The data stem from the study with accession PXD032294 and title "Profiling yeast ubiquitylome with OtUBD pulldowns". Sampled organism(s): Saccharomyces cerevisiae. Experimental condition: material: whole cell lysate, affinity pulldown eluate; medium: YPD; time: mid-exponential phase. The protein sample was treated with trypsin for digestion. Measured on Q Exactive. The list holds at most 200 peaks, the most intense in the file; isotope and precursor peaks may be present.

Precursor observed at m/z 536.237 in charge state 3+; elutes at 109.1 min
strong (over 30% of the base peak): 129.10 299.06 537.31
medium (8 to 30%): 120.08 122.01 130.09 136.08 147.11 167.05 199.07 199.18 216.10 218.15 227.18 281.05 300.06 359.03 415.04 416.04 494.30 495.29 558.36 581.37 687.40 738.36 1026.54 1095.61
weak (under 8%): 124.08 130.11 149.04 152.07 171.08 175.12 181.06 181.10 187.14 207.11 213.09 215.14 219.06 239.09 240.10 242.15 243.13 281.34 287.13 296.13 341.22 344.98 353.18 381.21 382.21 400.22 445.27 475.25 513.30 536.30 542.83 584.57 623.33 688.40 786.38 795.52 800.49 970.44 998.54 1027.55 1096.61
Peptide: C[+45.9877]PDKFTMDELYAK
Confidence in the match: very strong
Chemical formula: C70H107N15O22S3 | Bonds covered: 7 of 12 | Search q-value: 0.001 | Protein: Peptidyl-tRNA hydrolase 2 (PTH2, P34222) | Residues: 149-161 | Measured neutral mass: 1605.689 Da
What each peak is: 147.11 [y1], 218.15 [y2], 381.21 [y3], 494.30 [y4], 623.33 [y5], 738.36 [y6], 970.44 [y8], 129.10 [y1-H2O], 130.09 [y1-NH3], 122.01 [a1], 219.06 [a2], 120.08 [Imm-F], 136.08 [Imm-Y], 130.11 [y1-H2O+i]